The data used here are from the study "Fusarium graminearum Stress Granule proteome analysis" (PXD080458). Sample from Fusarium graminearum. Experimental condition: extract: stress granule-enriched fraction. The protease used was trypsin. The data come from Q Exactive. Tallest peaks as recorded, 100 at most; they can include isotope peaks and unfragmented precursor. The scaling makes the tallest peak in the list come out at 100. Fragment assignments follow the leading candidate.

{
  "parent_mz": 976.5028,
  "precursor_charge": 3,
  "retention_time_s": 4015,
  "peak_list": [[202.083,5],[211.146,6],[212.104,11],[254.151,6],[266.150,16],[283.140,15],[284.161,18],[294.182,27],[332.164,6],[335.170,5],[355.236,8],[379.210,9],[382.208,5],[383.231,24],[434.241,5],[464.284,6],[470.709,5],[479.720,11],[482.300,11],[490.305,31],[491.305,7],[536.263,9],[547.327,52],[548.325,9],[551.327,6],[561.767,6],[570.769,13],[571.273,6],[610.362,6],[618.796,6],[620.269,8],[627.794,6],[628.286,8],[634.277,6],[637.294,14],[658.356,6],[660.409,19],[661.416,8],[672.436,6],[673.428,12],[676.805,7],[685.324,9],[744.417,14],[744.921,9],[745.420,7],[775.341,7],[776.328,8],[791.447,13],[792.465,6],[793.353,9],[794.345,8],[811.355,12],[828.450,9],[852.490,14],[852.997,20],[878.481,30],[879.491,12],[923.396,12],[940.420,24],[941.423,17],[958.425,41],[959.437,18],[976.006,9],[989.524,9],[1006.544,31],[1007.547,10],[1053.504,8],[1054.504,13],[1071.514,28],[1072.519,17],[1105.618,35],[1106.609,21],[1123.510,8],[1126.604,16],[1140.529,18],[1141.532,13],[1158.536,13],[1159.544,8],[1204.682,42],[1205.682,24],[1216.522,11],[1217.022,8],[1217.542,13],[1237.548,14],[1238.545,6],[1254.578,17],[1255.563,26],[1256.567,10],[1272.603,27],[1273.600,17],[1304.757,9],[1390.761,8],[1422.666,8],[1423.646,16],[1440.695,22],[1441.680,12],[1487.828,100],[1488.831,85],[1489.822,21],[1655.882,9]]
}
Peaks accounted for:
- 1487.828: y14
- 1488.831: y14+i
- 547.327: y5
- 1204.682: y11
- 958.425: b8
- 1105.618: y10
- 490.305: y4
- 1006.544: y9
- 878.481: y8
- 1071.514: b9
- 1272.603: b11
- 294.182: y2
- 1255.563: b11-NH3
- 1205.682: y11+i
- 940.420: b8-H2O
- 383.231: int. PSVV
- 1440.695: b13
- 660.409: y6
- 959.437: b8+i
- 1140.529: b10-H2O
- 284.161: int. PSV
- 1254.578: b11-H2O
- 941.423: b8-H2O+i
- 1072.519: b9+i
- 1273.600: b11+i
- 1423.646: b13-NH3
- 266.150: int. PAP
- 283.140: int. NPA
- 637.294: b5
- 744.417: y14(2+)
- 791.447: y7
- 1054.504: b9-NH3
- 1158.536: b10
- 1141.532: b10-H2O+i
- 570.769: b10-H2O(2+)
- 879.491: y8+i
- 811.355: b7
- 212.104: int. NP
- 479.720: b8(2+)
- 482.300: int. PSVVV
- 1256.567: b11-NH3+i
- 1007.547: y9+i
- 793.353: b7-H2O
- 989.524: y9-NH3
- 379.210: b3
- 744.921: y14(2+)+i
- 828.450: y16(2+)
- 536.263: b9(2+)
- 548.325: y5+i
- 685.324: b12(2+)
- 794.345: b7-NH3
- 1159.544: b10+i
- 1422.666: b13-H2O
- 628.286: b11-NH3(2+)
- 661.416: y6+i
- 1053.504: b9-H2O
- 620.269: b5-NH3
- 1390.761: y13
- 491.305: y4+i
- 676.805: b12-NH3(2+)
- 745.420: y14(2+)+2i
- 332.164: int. SML
- 254.151: int. GPV
- 571.273: b10-H2O(2+)+i
- 627.794: b11-H2O(2+)
- 202.083: int. SN
- 470.709: b8-H2O(2+)
Top hit: QLHEESSFISNPAPSVVVQSMLGPVFK
Estimated confidence: 0.99
PTMs: none
Chemical formula: C132H207N33O40S
Precursor error: -1.1 ppm
Bonds covered: 19 of 26
Residues the ladder does not order: Q1-H3, S15-V16, P24-V25, F26-K27